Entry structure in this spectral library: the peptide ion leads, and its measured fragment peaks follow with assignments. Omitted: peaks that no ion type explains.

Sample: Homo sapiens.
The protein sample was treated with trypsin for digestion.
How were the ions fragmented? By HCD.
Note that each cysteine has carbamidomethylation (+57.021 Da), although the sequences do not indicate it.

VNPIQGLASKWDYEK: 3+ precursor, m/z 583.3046
<peaks>
• 129.10	999 [y1-H2O]
• 130.09	318 [y1-NH3]
• 136.08	333 [imm(Y)]
• 147.11	449 [y1]
• 197.09	258 [b2-NH3]
• 214.12	348 [b2]
• 339.20	193 [internal PIQ]
• 653.83	178 [y11-H2O 2+]
• 654.32	410 [y11-NH3 2+]
• 662.84	227 [y11 2+]
• 719.38	158 [y12 2+]
• 740.33	210 [y5]
• 767.90	352 [y13 2+]
• 955.46	169 [y7]
• 1026.50	189 [y8]
• 1196.61	197 [y10]
</peaks>
Match confidence: secure, 99%

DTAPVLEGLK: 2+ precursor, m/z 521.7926
<peaks>
• 74.06	60 [imm(T)]
• 84.05	171 [imm(E-H2O)]
• 84.08	283 [imm(K-NH3)]
• 86.10	999 [imm(L/I)]
• 88.04	69 [a1]
• 102.06	122 [imm(E)]
• 129.10	282 [y1-H2O]
• 130.09	160 [y1-NH3]
• 147.11	207 [y1]
• 169.13	110 [internal PV-CO]
• 189.09	157 [a2]
• 197.13	110 [internal PV]
• 199.07	531 [b2-H2O]
• 217.08	126 [b2]
• 270.11	182 [b3-H2O]
• 317.22	74 [y3]
• 378.24	336 [y7 2+]
• 446.26	57 [y4]
• 559.35	122 [y5]
• 658.42	81 [y6]
• 755.47	315 [y7]
• 826.50	72 [y8]
</peaks>
Match confidence: secure, 99%

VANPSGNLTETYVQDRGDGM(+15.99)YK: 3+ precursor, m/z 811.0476
<peaks>
• 171.11	646 [b2]
• 185.09	199 [internal PS]
• 186.09	138 [internal AN]
• 212.10	224 [internal NP]
• 285.16	410 [b3]
• 310.18	162 [y2]
• 356.16	218 [internal NPSG]
• 450.24	144 [y4-CH4SO]
• 469.24	145 [b5]
• 514.23	284 [y4]
• 716.33	708 [y19 3+]
• 724.83	228 [y12 2+]
• 789.35	310 [y13 2+]
• 807.87	287 [y14-CH4SO 2+]
• 839.88	681 [y14 2+]
• 842.38	141 [y7]
• 896.42	294 [y15 2+]
• 949.95	224 [y17-CH4SO 2+]
• 953.43	139 [y16 2+]
• 981.95	540 [y17 2+]
• 1025.47	431 [y18 2+]
• 1041.99	608 [y19-CH4SO 2+]
• 1065.48	232 [y19-NH3 2+]
• 1073.99	999 [y19 2+]
</peaks>
Match confidence: secure, 99%